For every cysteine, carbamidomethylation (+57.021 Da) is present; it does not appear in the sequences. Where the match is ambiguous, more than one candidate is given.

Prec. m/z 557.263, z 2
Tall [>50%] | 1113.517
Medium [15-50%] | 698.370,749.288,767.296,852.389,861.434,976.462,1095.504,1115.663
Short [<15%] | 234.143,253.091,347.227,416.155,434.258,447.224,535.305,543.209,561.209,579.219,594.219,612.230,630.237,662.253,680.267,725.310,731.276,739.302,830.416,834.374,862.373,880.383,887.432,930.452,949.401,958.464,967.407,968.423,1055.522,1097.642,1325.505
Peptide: HN[Deamidated]YYTSISK
Estimated confidence: 0.99
Molecular formula: C50H72N12O17 | Calculated mass: 1112.5138 Da | Bonds covered: 8 of 8 | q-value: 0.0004 | From protein: Phosphoglycerate mutase 2 (Pgam2, O70250) | Location: 130-138 | Neutral mass: 1112.511 Da
Peak annotations: 234.14 y2, 253.09 b2, 347.23 y3, 416.16 b3, 434.26 y4, 535.31 y5, 543.21 int N[Deamidated]YYT, 561.21 b4-H2O, 579.22 b4, 662.25 b5-H2O, 680.27 b5, 698.37 y6, 739.30 a6, 749.29 b6-H2O, 767.30 b6, 852.39 a7, 861.43 y7, 862.37 b7-H2O, 880.38 b7, 949.40 b8-H2O, 958.46 y8-H2O, 967.41 b8, 976.46 y8, 1113.52 parent

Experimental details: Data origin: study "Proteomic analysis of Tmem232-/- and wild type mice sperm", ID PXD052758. The material is from Mus musculus. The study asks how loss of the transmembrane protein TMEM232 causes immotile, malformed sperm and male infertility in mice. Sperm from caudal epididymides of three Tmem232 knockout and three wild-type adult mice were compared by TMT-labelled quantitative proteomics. Sample conditions: material: sperm from caudal epididymis; time: 8 weeks old; multiplexed genotypes: Tmem232 knockout and wild type. Proteolytic enzyme: trypsin. MS used: timsTOF Pro. The peak lists were processed by MaxQuant, which moves fragments of known charge to their 1+ m/z.